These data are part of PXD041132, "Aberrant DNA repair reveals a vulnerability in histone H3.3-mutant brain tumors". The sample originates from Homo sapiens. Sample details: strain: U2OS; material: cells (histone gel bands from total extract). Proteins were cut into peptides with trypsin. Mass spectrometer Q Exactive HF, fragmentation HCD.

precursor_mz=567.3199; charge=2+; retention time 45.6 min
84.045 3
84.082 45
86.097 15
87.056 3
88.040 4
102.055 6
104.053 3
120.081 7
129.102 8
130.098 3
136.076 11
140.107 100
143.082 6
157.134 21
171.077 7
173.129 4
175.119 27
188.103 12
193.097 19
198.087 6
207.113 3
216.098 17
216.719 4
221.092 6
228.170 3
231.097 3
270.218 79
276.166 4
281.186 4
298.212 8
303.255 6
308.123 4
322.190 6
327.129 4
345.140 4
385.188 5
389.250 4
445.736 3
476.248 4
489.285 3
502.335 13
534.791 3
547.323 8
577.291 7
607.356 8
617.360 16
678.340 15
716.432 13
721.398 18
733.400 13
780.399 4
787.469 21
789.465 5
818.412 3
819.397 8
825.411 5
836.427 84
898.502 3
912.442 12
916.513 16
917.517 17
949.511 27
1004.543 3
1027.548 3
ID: K[Propionyl]LDNTK[Propionyl]FR
Reliability: 85%
Other candidates: [Propionyl]-KLDNTK[Propionyl]FR, probability 5%
The fragments leave the site open.
Modifications: propionylation on K1 and propionylation on K6
Molecular formula: C51H84N14O15
Calculated monoisotopic mass: 1132.6241 Da
Precursor mass error: +1.0 ppm
Bonds covered: 6 of 7
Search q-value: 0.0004
From protein: Serine/arginine-rich splicing factor 1 (SRSF1, Q07955)
Protein positions: 174-181
Measured neutral mass: 1132.625 Da
Order not fixed by the main ion series: T5-K6
Annotation for the first candidate: y1 = 175.119, y2 = 322.190, y4 = 607.356, y5 = 721.398, y6 = 836.427, y7 = 949.511, b2 = 298.212, y3-NH3 = 489.285, y6-H2O = 818.412, y6-NH3 = 819.397, b2-NH3 = 281.186, a1 = 157.134, a2 = 270.218, imm L/I = 86.097, imm N = 87.056, imm D = 88.040, imm F = 120.081